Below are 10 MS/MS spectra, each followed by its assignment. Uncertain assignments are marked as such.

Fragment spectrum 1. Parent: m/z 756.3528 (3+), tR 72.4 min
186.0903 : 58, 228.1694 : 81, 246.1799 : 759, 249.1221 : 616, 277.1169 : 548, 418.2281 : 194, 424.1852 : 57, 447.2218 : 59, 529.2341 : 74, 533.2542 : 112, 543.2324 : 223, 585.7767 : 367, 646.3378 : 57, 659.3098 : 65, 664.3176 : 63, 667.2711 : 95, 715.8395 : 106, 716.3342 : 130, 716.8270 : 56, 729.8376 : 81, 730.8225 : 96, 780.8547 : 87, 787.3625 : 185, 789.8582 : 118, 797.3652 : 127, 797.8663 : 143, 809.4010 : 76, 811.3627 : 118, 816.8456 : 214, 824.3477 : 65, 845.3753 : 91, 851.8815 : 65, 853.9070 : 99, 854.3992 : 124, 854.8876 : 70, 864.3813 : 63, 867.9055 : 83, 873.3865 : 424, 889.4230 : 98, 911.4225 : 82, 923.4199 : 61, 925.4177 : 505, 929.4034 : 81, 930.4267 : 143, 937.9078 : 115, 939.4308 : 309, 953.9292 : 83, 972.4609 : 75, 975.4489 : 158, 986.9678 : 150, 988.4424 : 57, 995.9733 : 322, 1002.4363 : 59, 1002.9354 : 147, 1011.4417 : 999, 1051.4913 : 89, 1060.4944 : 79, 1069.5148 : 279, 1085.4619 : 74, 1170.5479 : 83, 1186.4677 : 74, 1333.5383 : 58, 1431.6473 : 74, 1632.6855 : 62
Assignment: not identified

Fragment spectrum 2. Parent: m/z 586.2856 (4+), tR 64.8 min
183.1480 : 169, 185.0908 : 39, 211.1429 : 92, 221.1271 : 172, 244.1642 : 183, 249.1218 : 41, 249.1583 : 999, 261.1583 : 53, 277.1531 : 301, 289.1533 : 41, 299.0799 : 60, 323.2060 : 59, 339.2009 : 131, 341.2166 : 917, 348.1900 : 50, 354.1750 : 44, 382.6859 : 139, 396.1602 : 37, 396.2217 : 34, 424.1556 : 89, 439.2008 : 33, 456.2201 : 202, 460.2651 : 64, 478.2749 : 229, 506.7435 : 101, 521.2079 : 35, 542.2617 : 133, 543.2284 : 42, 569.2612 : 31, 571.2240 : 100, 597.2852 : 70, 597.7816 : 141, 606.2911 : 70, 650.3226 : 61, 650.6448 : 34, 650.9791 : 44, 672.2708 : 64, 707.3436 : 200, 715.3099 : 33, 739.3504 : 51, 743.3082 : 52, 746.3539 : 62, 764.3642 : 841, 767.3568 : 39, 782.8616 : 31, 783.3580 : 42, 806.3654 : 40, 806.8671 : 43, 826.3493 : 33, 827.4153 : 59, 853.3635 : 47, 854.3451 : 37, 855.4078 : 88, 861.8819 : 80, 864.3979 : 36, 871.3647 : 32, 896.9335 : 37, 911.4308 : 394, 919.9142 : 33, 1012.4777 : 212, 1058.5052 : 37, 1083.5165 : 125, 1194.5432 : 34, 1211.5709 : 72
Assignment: YIAW[+15.9949]PLQGWQATFGGGDHPPK
How sure: likely, 65%
Alternative assignments: YIAWPLQGW[+15.9949]QATFGGGDHPPK - long shot, 15%
Labelled peaks, taking the likeliest candidate:
mz,ion
244.1642,y2
341.2166,y3
478.2749,y4
650.3226,y6
707.3436,y7
354.1750,y7++
764.3642,y8
382.6859,y8++
911.4308,y9
456.2201,y9++
1012.4777,y10
506.7435,y10++
1083.5165,y11
542.2617,y11++
1211.5709,y12
606.2911,y12++
896.9335,y17++
277.1531,b2
348.1900,b3
323.2060,y3-H2O
460.2651,y4-H2O
746.3539,y8-H2O
1194.5432,y12-NH3
597.2852,y12-H2O++
597.7816,y12-NH3++
782.8616,y15-H2O++
783.3580,y15-NH3++
249.1583,a2
183.1480,int(PL-CO)
211.1429,int(PL)
221.1271,int(TF-CO)
249.1218,int(TF)
339.2009,int(PLQ)
396.2217,int(PLQG)

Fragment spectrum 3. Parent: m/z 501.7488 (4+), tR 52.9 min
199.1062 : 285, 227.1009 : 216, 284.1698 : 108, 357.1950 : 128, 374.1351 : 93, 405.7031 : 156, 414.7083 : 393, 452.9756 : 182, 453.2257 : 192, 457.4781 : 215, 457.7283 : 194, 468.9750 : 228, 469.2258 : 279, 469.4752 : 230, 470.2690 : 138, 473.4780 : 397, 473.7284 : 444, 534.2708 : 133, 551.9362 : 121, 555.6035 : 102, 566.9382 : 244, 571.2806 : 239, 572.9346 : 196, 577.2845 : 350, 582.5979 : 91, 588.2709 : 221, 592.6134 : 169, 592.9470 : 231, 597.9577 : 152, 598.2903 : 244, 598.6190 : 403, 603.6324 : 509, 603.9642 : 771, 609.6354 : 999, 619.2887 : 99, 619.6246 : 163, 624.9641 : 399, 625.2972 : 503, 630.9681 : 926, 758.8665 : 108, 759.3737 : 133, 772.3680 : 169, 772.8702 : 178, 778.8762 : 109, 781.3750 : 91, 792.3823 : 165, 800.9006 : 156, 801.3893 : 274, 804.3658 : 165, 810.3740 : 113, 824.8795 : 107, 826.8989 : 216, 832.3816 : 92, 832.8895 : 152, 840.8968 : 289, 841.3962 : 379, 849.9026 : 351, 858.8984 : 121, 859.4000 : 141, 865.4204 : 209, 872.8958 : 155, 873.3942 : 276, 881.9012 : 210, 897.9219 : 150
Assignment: none found

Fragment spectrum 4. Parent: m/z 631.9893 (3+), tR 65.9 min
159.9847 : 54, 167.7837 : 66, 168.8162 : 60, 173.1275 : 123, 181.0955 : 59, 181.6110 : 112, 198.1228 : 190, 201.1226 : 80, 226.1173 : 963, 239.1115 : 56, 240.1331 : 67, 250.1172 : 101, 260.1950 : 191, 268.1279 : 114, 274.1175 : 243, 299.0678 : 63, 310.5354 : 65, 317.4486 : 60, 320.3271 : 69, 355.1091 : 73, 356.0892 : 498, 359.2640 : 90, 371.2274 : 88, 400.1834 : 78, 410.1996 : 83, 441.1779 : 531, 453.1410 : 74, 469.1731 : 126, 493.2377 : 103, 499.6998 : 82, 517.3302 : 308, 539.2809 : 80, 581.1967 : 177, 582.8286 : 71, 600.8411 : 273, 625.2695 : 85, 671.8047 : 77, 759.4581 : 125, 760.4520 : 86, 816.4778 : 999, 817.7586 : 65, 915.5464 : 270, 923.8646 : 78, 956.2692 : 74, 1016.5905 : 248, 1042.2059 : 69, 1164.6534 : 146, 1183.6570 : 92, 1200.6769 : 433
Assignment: FC[+47.9847]GLPQPSTVGELGTVLK
How sure: very likely, 90%
Alternative assignments: n/a
Elemental formula: C83H136N20O28S | Calculated mass: 1892.9554 Da | Backbone bonds with an ion: 11 of 17
Labelled peaks:
mz,ion
260.1950,y2
359.2640,y3
517.3302,y5
759.4581,y7
816.4778,y8
915.5464,y9
1016.5905,y10
1200.6769,y12
600.8411,y12++
299.0678,b2
356.0892,b3
469.1731,b4
371.2274,y7-H2O++
1183.6570,y12-NH3
441.1779,a4
173.1275,int(TV-CO)
198.1228,int(PQ-CO)
201.1226,int(TV)
226.1173,int(PQ)
410.1996,int(PQPS)

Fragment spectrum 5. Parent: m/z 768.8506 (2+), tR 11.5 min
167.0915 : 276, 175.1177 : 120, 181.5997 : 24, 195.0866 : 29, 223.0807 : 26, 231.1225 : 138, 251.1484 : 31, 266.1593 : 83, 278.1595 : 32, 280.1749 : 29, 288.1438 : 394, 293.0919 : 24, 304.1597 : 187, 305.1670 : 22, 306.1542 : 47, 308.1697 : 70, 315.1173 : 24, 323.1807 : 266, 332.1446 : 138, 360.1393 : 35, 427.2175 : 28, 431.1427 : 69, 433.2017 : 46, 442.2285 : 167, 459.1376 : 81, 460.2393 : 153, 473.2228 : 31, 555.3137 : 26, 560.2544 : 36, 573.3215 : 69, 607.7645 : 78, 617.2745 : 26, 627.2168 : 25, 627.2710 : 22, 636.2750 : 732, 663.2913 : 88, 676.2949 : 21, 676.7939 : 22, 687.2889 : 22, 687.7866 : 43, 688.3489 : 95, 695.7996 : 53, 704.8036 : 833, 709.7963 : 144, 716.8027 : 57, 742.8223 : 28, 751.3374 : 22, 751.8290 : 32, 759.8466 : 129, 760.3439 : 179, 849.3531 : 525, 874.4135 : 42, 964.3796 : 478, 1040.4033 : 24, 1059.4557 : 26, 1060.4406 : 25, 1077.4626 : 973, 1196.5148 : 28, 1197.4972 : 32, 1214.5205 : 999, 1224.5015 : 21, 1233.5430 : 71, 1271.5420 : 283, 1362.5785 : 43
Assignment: KH[+57.0215]HLDGETEEER
How sure: toss-up, 55%
Alternative assignments: K[+57.0215]HHLDGETEEER - long shot, 15%
Labelled peaks, taking the likeliest candidate:
mz,ion
175.1177,y1
304.1597,y2
433.2017,y3
663.2913,y5
849.3531,y7
964.3796,y8
1077.4626,y9
1214.5205,y10
607.7645,y10++
704.8036,y11++
323.1807,b2
460.2393,b3
573.3215,b4
688.3489,b5
874.4135,b7
1233.5430,b10
617.2745,b10++
1362.5785,b11
1059.4557,y9-H2O
1060.4406,y9-NH3
1196.5148,y10-H2O
1197.4972,y10-NH3
695.7996,y11-H2O++
305.1670,b2-H2O
306.1542,b2-NH3
442.2285,b3-H2O
555.3137,b4-H2O
759.8466,parent-H2O++
760.3439,parent-NH3++
251.1484,int(HL)
332.1446,int(H[+57.0215]H)
360.1393,int(ETE)
560.2544,int(H[+57.0215]HLD)

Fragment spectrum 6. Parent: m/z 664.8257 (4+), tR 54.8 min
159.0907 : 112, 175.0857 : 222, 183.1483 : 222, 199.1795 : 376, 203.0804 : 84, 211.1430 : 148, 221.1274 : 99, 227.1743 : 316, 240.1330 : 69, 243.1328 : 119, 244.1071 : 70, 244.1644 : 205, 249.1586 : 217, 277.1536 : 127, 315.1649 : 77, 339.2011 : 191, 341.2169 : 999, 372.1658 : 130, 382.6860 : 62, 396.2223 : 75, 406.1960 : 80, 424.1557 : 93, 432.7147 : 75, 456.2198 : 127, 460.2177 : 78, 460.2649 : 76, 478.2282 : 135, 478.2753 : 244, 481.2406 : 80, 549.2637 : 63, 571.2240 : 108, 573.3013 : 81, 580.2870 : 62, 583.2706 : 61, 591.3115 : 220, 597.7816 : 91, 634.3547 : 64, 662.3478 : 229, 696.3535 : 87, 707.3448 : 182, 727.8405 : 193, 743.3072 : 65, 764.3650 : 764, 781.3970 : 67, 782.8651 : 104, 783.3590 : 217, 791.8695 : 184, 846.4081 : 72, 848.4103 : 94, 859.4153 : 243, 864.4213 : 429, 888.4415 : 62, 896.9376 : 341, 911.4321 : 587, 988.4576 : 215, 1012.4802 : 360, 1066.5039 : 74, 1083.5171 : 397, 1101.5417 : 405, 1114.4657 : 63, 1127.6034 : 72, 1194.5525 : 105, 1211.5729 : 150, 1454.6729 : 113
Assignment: S[+27.9949]SKYIAWPLQGWQATFGGGDHPPK
How sure: long shot, 25%
Alternative assignments: SS[+27.9949]KYIAWPLQGWQATFGGGDHPPK - long shot, 25%; SSK[+27.9949]YIAWPLQGWQATFGGGDHPPK - long shot, 15%; [+27.9949]-SSKYIAWPLQGWQATFGGGDHPPK - long shot, 10%
Labelled peaks, taking the likeliest candidate:
mz,ion
244.1644,y2
341.2169,y3
478.2753,y4
707.3448,y7
764.3650,y8
382.6860,y8++
911.4321,y9
456.2198,y9++
1012.4802,y10
1083.5171,y11
1211.5729,y12
1454.6729,y14
727.8405,y14++
791.8695,y15++
848.4103,y16++
896.9376,y17++
864.4213,b7
432.7147,b7++
481.2406,b8++
460.2649,y4-H2O
1194.5525,y12-NH3
597.7816,y12-NH3++
782.8651,y15-H2O++
783.3590,y15-NH3++
846.4081,b7-H2O
183.1483,int(PL-CO)
211.1430,int(PL)
244.1071,int(GW)
249.1586,int(YI-CO)
277.1536,int(YI)
339.2011,int(PLQ)
372.1658,int(QGW)
396.2223,int(PLQG)
159.0907,immonium W

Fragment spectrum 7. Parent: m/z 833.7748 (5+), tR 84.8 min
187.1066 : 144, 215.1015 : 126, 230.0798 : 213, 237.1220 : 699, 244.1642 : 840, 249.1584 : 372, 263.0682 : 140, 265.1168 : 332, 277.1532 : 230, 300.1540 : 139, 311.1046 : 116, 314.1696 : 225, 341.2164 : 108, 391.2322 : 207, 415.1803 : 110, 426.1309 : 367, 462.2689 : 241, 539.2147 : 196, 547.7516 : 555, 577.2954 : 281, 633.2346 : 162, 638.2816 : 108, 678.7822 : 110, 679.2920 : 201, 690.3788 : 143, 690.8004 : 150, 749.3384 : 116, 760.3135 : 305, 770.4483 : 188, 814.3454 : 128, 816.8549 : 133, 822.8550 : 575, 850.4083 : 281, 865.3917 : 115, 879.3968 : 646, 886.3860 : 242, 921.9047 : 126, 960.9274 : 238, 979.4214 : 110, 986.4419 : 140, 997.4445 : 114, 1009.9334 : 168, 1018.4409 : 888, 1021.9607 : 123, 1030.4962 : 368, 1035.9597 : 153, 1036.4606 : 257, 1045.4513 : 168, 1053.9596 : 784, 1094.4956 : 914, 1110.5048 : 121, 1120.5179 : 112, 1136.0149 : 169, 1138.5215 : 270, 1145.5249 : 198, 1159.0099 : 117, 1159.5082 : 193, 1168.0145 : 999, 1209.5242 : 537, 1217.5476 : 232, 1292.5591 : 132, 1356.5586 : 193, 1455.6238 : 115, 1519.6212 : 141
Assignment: TYLNGDHVTHPDFM[+15.9949]LYDALDVVLYM[+31.9898]DPMC[+57.0215]LDAFPK
How sure: toss-up, 60%
Alternative assignments: TYLNGDHVTHPDFM[+15.9949]LYDALDVVLYMDPM[+31.9898]C[+57.0215]LDAFPK - long shot, 30%
Labelled peaks, taking the likeliest candidate:
mz,ion
244.1642,y2
391.2322,y3
462.2689,y4
577.2954,y5
690.3788,y6
850.4083,y7
1356.5586,y11
678.7822,y11++
1519.6212,y12
760.3135,y12++
816.8549,y13++
265.1168,b2
1138.5215,b10
749.3384,b13++
822.8550,b14++
879.3968,b15++
960.9274,b16++
1018.4409,b17++
679.2920,b17+++
1053.9596,b18++
1110.5048,b19++
1168.0145,b20++
1217.5476,b21++
1120.5179,b10-H2O
814.3454,b14-NH3++
1009.9334,b17-NH3++
1045.4513,b18-NH3++
1159.0099,b20-H2O++
1159.5082,b20-NH3++
237.1220,a2
187.1066,int(DV-CO)
215.1015,int(DV)
249.1584,int(YL-CO)
277.1532,int(YL)
300.1540,int(DAL)
314.1696,int(DVV)
415.1803,int(DALD)
539.2147,int(M[+15.9949]LYD)

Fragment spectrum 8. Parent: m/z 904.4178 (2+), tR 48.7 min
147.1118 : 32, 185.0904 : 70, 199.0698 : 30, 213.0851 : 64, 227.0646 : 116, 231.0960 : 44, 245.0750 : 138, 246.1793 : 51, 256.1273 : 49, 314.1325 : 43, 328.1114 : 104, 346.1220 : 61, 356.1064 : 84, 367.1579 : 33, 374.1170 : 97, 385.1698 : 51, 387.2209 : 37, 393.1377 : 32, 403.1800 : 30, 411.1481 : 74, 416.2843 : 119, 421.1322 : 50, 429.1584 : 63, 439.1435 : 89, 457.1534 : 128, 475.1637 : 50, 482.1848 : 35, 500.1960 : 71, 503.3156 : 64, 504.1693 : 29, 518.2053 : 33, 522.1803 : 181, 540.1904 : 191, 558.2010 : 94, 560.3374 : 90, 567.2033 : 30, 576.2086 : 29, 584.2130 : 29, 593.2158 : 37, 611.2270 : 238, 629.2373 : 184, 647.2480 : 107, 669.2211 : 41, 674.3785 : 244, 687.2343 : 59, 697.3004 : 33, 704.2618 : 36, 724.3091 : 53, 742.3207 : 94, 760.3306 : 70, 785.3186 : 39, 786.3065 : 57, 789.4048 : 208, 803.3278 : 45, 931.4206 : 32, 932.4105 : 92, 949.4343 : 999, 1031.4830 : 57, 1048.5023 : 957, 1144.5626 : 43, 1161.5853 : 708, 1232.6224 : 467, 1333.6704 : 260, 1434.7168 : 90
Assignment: EDETTALVC[+57.0215]DNGSGLVK
How sure: near certain, 99%
Alternative assignments: n/a
Elemental formula: C73H122N20O31S | Calculated mass: 1806.8306 Da | Backbone bonds with an ion: 14 of 16
Labelled peaks:
mz,ion
147.1118,y1
246.1793,y2
416.2843,y4
503.3156,y5
560.3374,y6
674.3785,y7
789.4048,y8
949.4343,y9
1048.5023,y10
1161.5853,y11
1232.6224,y12
1333.6704,y13
1434.7168,y14
245.0750,b2
374.1170,b3
475.1637,b4
576.2086,b5
647.2480,b6
760.3306,b7
931.4206,y9-H2O
932.4105,y9-NH3
1031.4830,y10-NH3
1144.5626,y11-NH3
227.0646,b2-H2O
356.1064,b3-H2O
457.1534,b4-H2O
558.2010,b5-H2O
629.2373,b6-H2O
742.3207,b7-H2O
346.1220,a3
213.0851,int(ET-H2O)
231.0960,int(ET)
387.2209,int(TTAL)
403.1800,int(ETTA)

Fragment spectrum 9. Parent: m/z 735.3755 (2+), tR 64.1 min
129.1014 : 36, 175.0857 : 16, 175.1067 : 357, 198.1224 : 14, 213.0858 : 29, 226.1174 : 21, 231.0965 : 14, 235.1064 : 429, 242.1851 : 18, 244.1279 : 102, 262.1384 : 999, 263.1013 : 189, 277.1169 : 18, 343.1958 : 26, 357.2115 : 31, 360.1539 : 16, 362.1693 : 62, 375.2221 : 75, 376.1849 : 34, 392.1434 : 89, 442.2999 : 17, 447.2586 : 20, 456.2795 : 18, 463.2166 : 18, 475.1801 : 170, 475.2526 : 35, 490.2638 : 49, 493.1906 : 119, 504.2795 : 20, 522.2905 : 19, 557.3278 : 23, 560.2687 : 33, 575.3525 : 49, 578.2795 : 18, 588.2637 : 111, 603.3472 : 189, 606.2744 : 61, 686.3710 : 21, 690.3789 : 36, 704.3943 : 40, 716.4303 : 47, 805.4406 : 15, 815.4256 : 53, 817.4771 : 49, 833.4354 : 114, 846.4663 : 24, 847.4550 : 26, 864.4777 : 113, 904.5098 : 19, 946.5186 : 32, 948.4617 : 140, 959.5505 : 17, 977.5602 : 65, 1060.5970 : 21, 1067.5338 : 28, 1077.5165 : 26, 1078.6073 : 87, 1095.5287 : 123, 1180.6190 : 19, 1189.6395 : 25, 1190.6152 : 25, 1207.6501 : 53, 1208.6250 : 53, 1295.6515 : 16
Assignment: unidentified

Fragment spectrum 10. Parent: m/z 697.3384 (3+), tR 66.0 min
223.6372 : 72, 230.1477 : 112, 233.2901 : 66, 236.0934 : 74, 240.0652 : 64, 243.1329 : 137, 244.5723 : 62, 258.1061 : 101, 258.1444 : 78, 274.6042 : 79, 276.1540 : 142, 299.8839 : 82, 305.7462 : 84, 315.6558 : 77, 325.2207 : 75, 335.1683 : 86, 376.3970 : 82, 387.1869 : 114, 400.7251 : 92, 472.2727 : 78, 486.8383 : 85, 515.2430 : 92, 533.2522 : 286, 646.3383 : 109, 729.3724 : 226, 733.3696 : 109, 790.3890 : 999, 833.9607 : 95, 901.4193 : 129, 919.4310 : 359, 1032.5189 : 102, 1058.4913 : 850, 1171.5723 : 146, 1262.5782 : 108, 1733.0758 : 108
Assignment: TKLEQQ[+0.9840]VDDLEGSLEQEK
How sure: toss-up, 50%
Alternative assignments: TKLEQ[+0.9840]QVDDLEGSLEQEK - toss-up, 50%
Labelled peaks, taking the likeliest candidate:
mz,ion
276.1540,y2
533.2522,y4
646.3383,y5
733.3696,y6
790.3890,y7
919.4310,y8
1032.5189,y9
1262.5782,y11
230.1477,b2
472.2727,b4
729.3724,b6
1058.4913,b9
1171.5723,b10
258.1444,y2-H2O
387.1869,y3-NH3
515.2430,y4-H2O
901.4193,y8-H2O
325.2207,b3-H2O
243.1329,int(LE)
258.1061,int(EQ)

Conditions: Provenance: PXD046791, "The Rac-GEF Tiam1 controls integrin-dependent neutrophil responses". The sample derives from Mus musculus. The study asks how the Rac-GEF Tiam1 controls neutrophil adhesion, migration and effector responses. Proteins binding nucleotide-free GST-Rac1-G15A were pulled down from fMLP-stimulated wild type and Tiam1 knockout mouse neutrophils and identified by mass spectrometry. Recorded for this sample: material: neutrophils; treatment: fMLP; bait GST-Rac1-G15A; extract: GST-Rac1-G15A pull-down, high-pH reversed-phase fractions. The peptides come from proteins digested with trypsin. Tandem mass spectra were obtained on Orbitrap Fusion Lumos by means of HCD fragmentation.